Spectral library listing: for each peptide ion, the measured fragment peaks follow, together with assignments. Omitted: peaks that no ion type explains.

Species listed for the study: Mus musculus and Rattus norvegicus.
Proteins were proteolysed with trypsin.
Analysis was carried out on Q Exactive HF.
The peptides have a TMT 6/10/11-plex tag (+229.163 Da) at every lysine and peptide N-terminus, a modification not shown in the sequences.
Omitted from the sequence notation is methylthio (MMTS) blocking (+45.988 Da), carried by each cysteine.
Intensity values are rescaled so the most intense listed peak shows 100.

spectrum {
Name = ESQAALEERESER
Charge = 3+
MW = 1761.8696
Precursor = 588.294
• m=230.169 h=100 [cleaved tag]
• m=574.300 h=68 [b3]
• m=175.118 h=66 [y1]
• m=403.191 h=38 [y6(2+)]
• m=645.338 h=38 [b4]
• m=794.880 h=34 [b12(2+)]
• m=716.374 h=31 [b5]
• m=359.210 h=27 [b1]
• m=446.242 h=23 [b2]
• m=391.191 h=20 [y3]
• m=546.306 h=20 [a3]
• m=520.234 h=18 [y4]
• m=112.086 h=16 [R-NH3 immonium]
• m=917.394 h=15 [y7-NH3]
• m=158.092 h=14 [y1-NH3]
• m=338.670 h=13 [y5(2+)]
• m=216.097 h=12 [internal SQ]
• m=829.458 h=10 [b6]
• m=331.216 h=8 [a1]
• m=958.502 h=7 [b7]
• m=788.352 h=7 [y6-NH3]
• m=418.249 h=7 [a2]
• m=703.336 h=7 [y12(2+)+i]
• m=702.837 h=6 [y12(2+)]
• m=617.342 h=6 [a4]
• m=243.132 h=6 [internal LE]
• m=215.138 h=5 [internal LE-CO]
• m=287.132 h=5 [y2-NH3]
• m=286.149 h=5 [y2-H2O]
}
How sure: 0.99

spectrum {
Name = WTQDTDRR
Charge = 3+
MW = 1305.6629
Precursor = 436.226
• m=230.169 h=100 [cleaved tag]
• m=175.118 h=73 [y1]
• m=166.113 h=47 [y2(2+)]
• m=274.149 h=36 [y4(2+)]
• m=159.090 h=27 [W immonium]
• m=112.086 h=20 [R-NH3 immonium]
• m=158.091 h=18 [y1-NH3]
• m=416.247 h=18 [b1]
• m=760.380 h=18 [b4]
• m=331.216 h=13 [y2]
• m=976.453 h=12 [b6]
• m=517.294 h=11 [b2]
• m=314.191 h=10 [y2-NH3]
• m=645.289 h=4 [y5-NH3]
• m=388.254 h=4 [a1]
}
How sure: 0.98

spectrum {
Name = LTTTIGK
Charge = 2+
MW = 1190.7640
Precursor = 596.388
• m=230.169 h=100 [cleaved tag]
• m=343.252 h=28 [b1]
• m=849.518 h=22 [y6]
• m=433.295 h=19 [y2]
• m=315.257 h=18 [a1]
• m=444.300 h=14 [b2]
• m=376.271 h=11 [y1]
• m=759.479 h=10 [b5]
• m=587.380 h=9 [precursor-H2O(2+)]
• m=646.393 h=8 [b4]
• m=748.473 h=7 [y5]
• m=647.425 h=7 [y4]
• m=546.380 h=7 [y3]
• m=545.348 h=3 [b3]
• m=527.337 h=2 [b3-H2O]
}
How sure: 0.99

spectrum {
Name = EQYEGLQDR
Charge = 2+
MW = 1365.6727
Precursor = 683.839
• m=175.118 h=100 [y1]
• m=230.169 h=96 [cleaved tag]
• m=136.075 h=51 [Y immonium]
• m=487.268 h=42 [b2]
• m=158.091 h=37 [y1-NH3]
• m=779.370 h=35 [b4]
• m=588.306 h=33 [y5]
• m=359.209 h=24 [b1]
• m=836.394 h=22 [b5]
• m=331.215 h=21 [a1]
• m=650.329 h=13 [b3]
• m=459.273 h=12 [a2]
• m=1008.468 h=10 [y8]
• m=1192.566 h=10 [b8]
• m=949.484 h=9 [b6]
• m=622.336 h=7 [a3]
• m=187.070 h=7 [internal EG]
• m=112.086 h=7 [R-NH3 immonium]
• m=350.131 h=7 [internal YEG]
}
How sure: 0.99